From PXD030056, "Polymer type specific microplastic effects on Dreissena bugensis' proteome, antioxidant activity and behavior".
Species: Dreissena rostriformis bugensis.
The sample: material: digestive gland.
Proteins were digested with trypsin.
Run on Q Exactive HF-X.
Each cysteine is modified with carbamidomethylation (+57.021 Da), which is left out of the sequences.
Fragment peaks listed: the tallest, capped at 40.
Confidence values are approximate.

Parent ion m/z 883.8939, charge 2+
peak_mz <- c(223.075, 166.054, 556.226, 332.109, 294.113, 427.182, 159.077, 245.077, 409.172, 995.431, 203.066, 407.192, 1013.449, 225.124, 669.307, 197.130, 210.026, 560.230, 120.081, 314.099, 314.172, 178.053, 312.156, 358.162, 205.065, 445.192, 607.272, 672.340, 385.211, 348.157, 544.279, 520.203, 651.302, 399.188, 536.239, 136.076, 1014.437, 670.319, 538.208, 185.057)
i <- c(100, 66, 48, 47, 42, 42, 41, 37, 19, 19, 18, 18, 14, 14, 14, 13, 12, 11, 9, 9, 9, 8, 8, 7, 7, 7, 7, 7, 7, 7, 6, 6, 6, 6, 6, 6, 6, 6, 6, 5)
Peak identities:
ion	m/z
imm F	120.081
y2-CH4SO	159.077
y1	166.054
int(SD-H2O)	185.057
a2	197.130
int(SD)	203.066
y2-H2O	205.065
y2	223.075
b2	225.124
int(DE)	245.077
y3	294.113
b3	312.156
int(SDE-H2O)	314.099
int(AEL)	314.172
int(SDE)	332.109
int(FAE)	348.157
int(DEL)	358.162
int(AELA)	385.211
a4	399.188
y4	407.192
b4-H2O	409.172
b4	427.182
int(ISDE)	445.192
y5	536.239
b5	556.226
y6	607.272
b6-H2O	651.302
b6	669.307
b9-H2O	995.431
b9	1013.449
Peptide: [Gln->pyro-Glu]-QISDELDQTFAELAGM[Oxidation]
Conf.: almost certain, 99%
Modifications: cyclisation to pyroglutamate on the N-terminus and oxidation on M16; Formula: C75H115N17O30S; Monoisotopic mass: 1765.7716 Da; Mass error: +0.9 ppm; Share of listed intensity explained: 90%; Bonds covered: 12 of 15; Neutral mass: 1765.773 Da; Residues the ladder does not order: Q1-I2, D7-T9